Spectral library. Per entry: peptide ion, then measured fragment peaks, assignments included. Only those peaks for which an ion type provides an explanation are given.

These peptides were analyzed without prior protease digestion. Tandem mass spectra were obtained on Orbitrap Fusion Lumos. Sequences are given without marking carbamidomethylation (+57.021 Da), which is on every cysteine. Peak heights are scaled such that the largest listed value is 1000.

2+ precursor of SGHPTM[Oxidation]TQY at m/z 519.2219
101.07 Th / 115 <imm. Q>
110.07 Th / 144 <imm. H>
136.08 Th / 331 <imm. Y>
182.08 Th / 485 <y1>
212.10 Th / 54 <internal TQ-H2O>
230.11 Th / 129 <internal TQ>
264.11 Th / 77 <b3-H2O>
282.12 Th / 417 <b3>
292.13 Th / 144 <y2-H2O>
293.11 Th / 330 <y2-NH3>
394.16 Th / 66 <y3-NH3>
462.21 Th / 82 <b5-H2O>
480.22 Th / 214 <b5>
563.26 Th / 99 <b6-CH4SO>
575.25 Th / 89 <internal PTM[Oxidation]TQ>
609.24 Th / 333 <b6-H2O>
627.25 Th / 899 <b6>
664.30 Th / 144 <b7-CH4SO>
700.31 Th / 231 <a7>
710.29 Th / 1000 <b7-H2O>
728.30 Th / 440 <b7>
792.36 Th / 187 <b8-CH4SO>
828.36 Th / 74 <a8>
838.35 Th / 433 <b8-H2O>
856.36 Th / 468 <b8>
Confidence in the match: near certain, 99%

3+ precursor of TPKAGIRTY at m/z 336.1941
112.09 Th / 11 <imm. R-NH3>
136.07 Th / 73 <imm. Y>
171.11 Th / 20 <a2>
182.08 Th / 25 <y1>
226.15 Th / 83 <internal PK>
228.13 Th / 18 <b5++>
283.13 Th / 25 <y2>
297.19 Th / 27 <internal PKA>
354.21 Th / 13 <b7-NH3++>
398.25 Th / 60 <internal AGIR>
422.20 Th / 59 <y3-NH3>
437.25 Th / 11 <b5-H2O>
439.23 Th / 163 <y3>
455.26 Th / 14 <b5>
552.31 Th / 43 <y4>
609.33 Th / 262 <y5>
623.40 Th / 21 <internal PKAGIR>
662.36 Th / 22 <y6-H2O>
663.35 Th / 15 <y6-NH3>
680.37 Th / 1000 <y6>
724.44 Th / 23 <b7>
790.45 Th / 10 <y7-H2O>
791.44 Th / 81 <y7-NH3>
808.47 Th / 504 <y7>
905.52 Th / 68 <y8>
Confidence in the match: near certain, 99%

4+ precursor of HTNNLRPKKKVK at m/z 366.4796
110.07 Th / 1000 <imm. H>
129.10 Th / 789 <y1-H2O>
130.09 Th / 140 <y1-NH3>
147.11 Th / 197 <y1>
179.13 Th / 32 <y3-NH3++>
211.12 Th / 32 <a2>
216.10 Th / 47 <internal TN>
226.15 Th / 113 <internal PK>
228.17 Th / 59 <y2-H2O>
239.11 Th / 169 <b2>
243.18 Th / 35 <y6+++>
246.18 Th / 173 <y2>
257.20 Th / 36 <internal KK>
353.15 Th / 70 <b3>
356.26 Th / 68 <y3-H2O>
374.27 Th / 138 <y3>
382.25 Th / 35 <internal RPK>
449.19 Th / 43 <b4-H2O>
467.20 Th / 65 <b4>
495.34 Th / 50 <internal LRPK>
502.37 Th / 65 <y4>
555.88 Th / 33 <y9++>
580.28 Th / 30 <b5>
612.90 Th / 33 <y10++>
736.38 Th / 74 <b6>
883.62 Th / 41 <y7>
943.52 Th / 87 <b8-H2O>
961.53 Th / 52 <b8>
996.70 Th / 59 <y8>
1217.72 Th / 82 <b10>
1316.78 Th / 129 <b11>
1462.89 Th / 267 <prec>
Confidence in the match: near certain, 99%